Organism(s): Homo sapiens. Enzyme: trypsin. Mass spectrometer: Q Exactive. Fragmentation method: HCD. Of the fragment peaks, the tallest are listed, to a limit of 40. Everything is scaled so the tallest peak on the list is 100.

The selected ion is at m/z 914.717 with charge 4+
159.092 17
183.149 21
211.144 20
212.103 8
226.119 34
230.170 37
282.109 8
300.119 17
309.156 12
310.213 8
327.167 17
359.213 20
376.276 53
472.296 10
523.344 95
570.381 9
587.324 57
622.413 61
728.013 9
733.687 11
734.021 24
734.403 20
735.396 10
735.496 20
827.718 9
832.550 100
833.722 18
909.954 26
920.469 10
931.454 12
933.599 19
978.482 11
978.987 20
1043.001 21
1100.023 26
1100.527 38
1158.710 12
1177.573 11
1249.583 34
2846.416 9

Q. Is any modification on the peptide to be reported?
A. Reportable modification: yes; a TMT 6/10/11-plex tag on the N-terminus and a TMT 6/10/11-plex tag on K26.

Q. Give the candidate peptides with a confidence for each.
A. (tmt)-ELDFWQEGWRLEHENPSDPQTPLVFK(tmt)
Estimated probability: 99%
Not ruled out: none

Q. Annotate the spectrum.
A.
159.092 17 imm. W
183.149 21 internal PL-CO
211.144 20 internal PL
212.103 8 internal NP
226.119 34 internal PQ
230.170 37 whole tag
282.109 8 internal PSD-H2O
300.119 17 internal PSD
309.156 12 internal PQT-H2O
310.213 8 internal PLV
327.167 17 internal PQT
359.213 20 b1
376.276 53 y1
472.296 10 b2
523.344 95 y2
570.381 9 ?
587.324 57 b3
622.413 61 y3
728.013 9 ?
733.687 11 b15³⁺
734.021 24 b15³⁺ 13C
734.403 20 ?
735.396 10 ?
735.496 20 y4
827.718 9 ?
832.550 100 y5
833.722 18 ?
909.954 26 b12²⁺
920.469 10 b5
931.454 12 ?
933.599 19 y6
978.482 11 b13²⁺
978.987 20 b13²⁺ 13C
1043.001 21 b14²⁺
1100.023 26 b15²⁺
1100.527 38 b15²⁺ 13C
1158.710 12 y8
1177.573 11 b7
1249.583 34 b18²⁺
2846.416 9 ?

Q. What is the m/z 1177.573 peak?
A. m/z 1177.573 is assigned as b7, that is, the first 7 residues (ELDFWQE), charge 1+.

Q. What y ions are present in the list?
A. y1, y2, y3, y4, y5, y6 and y8.

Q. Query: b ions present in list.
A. b1, b2, b3, b5, b7, b12, b13, b14, b15 and b18.

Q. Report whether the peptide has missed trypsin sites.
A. 1; cleavage was missed after R10.